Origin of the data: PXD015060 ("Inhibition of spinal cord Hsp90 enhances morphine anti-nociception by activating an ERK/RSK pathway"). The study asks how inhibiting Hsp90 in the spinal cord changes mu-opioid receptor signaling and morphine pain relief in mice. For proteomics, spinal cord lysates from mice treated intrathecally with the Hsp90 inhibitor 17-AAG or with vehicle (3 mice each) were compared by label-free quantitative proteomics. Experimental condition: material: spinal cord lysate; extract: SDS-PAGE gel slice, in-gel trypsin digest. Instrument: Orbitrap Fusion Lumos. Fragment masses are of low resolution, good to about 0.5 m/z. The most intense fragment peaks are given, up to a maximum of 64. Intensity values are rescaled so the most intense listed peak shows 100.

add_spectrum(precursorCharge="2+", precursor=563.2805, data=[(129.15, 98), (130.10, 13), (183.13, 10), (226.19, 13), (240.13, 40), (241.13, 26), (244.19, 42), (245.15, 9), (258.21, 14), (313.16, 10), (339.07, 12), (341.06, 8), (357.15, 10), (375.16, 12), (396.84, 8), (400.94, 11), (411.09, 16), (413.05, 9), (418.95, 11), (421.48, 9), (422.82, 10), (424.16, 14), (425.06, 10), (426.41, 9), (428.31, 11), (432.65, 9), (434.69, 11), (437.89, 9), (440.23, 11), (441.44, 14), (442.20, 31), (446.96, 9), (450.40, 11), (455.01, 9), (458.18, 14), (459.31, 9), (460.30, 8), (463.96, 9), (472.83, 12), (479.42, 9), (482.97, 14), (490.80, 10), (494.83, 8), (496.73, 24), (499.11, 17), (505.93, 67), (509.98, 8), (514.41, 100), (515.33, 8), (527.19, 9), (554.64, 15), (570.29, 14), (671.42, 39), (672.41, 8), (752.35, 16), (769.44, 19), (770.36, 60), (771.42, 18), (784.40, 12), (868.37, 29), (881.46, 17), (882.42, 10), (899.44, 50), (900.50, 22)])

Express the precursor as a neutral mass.
It is 1124.546 Da, since (m/z − 1.00728) × 2 gives that value.

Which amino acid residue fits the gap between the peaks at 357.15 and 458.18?
Gap 101.03: threonine (T), residue mass 101.05.

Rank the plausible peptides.
KEVTKES[Phospho]PK (0.99)

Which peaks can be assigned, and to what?
514.41 p-H3PO4++; 129.15 y1-H2O; 770.36 y7-H3PO4; 899.44 y8-H3PO4; 244.19 y2; 240.13 b2-H2O; 671.42 y6-H3PO4; 442.20 y4-H3PO4; 868.37 y7; 900.50 y8-H3PO4 isotope; 769.44 y6; 771.42 y7-H3PO4 isotope; 881.46 b8-H3PO4; 411.09 y3; 752.35 y6-NH3; 258.21 b2; 458.18 b4; 570.29 y5-H3PO4; 226.19 y2-H2O; 784.40 b7-H3PO4; 339.07 b3-H2O; 440.23 b4-H2O; 313.16 y3-H3PO4; 357.15 b3; 672.41 y6-H3PO4 isotope

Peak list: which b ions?
b2, b3 and b4.

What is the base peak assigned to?
The ion p-H3PO4++ gives the peak at m/z 514.41; it corresponds to the whole peptide after loss of phosphoric acid.